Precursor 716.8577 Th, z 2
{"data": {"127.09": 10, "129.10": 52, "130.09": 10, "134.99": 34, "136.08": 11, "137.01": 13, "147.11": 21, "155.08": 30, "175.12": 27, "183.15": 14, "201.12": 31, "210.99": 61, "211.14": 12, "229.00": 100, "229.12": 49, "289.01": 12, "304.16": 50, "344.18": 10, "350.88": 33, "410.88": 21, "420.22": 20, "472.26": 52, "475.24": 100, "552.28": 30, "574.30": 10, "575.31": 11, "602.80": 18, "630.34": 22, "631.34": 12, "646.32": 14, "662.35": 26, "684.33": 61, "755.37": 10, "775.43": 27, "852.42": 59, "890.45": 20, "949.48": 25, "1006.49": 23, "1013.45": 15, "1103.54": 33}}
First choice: VETPGPPAPPADER
Chance of being right: 99%
Modified residues: none
Monoisotopic mass: 1431.6994 Da
Error: +1.0 ppm
Share of listed intensity explained: 48%
Source protein: Src homology 2 domain containing F (SHF, A0A5F8ATP9)
Residues: 143-156
Protein's organism: Macaca mulatta
Order not fixed by the main ion series: V1-E2, P9-D12
Assigned peaks: 127.09 = internal PG-CO, 155.08 = internal PG, 175.12 = y1, 201.12 = a2, 229.12 = b2, 304.16 = y2, 420.22 = internal PGPPA, 475.24 = y9++, 552.28 = y11++, 602.80 = y12++, 684.33 = y6, 755.37 = y7, 852.42 = y8, 949.48 = y9, 1006.49 = y10, 1103.54 = y11

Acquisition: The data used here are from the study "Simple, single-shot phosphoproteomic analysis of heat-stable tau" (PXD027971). The study covers Macaca mulatta and Rattus norvegicus. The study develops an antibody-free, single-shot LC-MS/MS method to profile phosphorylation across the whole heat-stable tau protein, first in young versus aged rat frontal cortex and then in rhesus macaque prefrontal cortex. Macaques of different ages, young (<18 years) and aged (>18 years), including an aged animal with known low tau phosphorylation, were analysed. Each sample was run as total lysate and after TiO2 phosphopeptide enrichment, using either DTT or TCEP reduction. Sample details: material: dorsolateral prefrontal cortex; time: 19.5 years of age; age group: aged, low tau phosphorylation; extract: heat-stable fraction, total lysate (unenriched). The digestion used trypsin. These spectra were measured on Q Exactive.